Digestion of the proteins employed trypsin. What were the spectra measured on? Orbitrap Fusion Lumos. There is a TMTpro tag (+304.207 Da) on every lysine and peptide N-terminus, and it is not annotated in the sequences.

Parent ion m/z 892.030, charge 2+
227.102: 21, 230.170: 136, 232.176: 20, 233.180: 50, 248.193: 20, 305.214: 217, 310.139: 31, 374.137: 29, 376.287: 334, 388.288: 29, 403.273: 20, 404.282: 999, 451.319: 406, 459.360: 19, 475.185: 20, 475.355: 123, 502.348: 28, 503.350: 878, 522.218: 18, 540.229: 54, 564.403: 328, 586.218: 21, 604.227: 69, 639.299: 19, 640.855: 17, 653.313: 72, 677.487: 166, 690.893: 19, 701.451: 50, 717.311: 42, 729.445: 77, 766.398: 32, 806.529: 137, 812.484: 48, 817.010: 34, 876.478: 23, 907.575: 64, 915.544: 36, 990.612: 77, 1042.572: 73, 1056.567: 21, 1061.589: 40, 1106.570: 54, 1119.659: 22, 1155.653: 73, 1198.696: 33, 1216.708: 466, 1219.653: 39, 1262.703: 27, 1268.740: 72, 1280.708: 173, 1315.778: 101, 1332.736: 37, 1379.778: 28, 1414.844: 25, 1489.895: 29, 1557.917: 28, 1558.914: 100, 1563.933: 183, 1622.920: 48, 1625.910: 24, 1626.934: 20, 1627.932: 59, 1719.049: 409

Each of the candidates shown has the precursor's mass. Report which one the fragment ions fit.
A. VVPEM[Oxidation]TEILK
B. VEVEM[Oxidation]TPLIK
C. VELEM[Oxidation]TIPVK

A, VVPEM[Oxidation]TEILK.

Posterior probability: 99%
Annotated peaks: 451.319 -> y1, 564.403 -> y2, 677.487 -> y3, 806.529 -> y4, 907.575 -> y5, 1280.708 -> y8, 640.855 -> y8^2, 1379.778 -> y9, 404.282 -> b1, 503.350 -> b2, 729.445 -> b4, 876.478 -> b5, 1106.570 -> b7, 1219.653 -> b8, 1332.736 -> b9, 990.612 -> y6-CH4SO, 1119.659 -> y7-CH4SO, 1216.708 -> y8-CH4SO, 1262.703 -> y8-H2O, 1315.778 -> y9-CH4SO, 812.484 -> b5-CH4SO, 1042.572 -> b7-CH4SO, 1155.653 -> b8-CH4SO, 1268.740 -> b9-CH4SO, 376.287 -> a1, 475.355 -> a2, 701.451 -> a4, 227.102 -> PE internal, 374.137 -> PEM[Oxidation] internal, 475.185 -> PEM[Oxidation]T internal, 604.227 -> PEM[Oxidation]TE internal, 717.311 -> PEM[Oxidation]TEI internal, 305.214 -> cleaved tag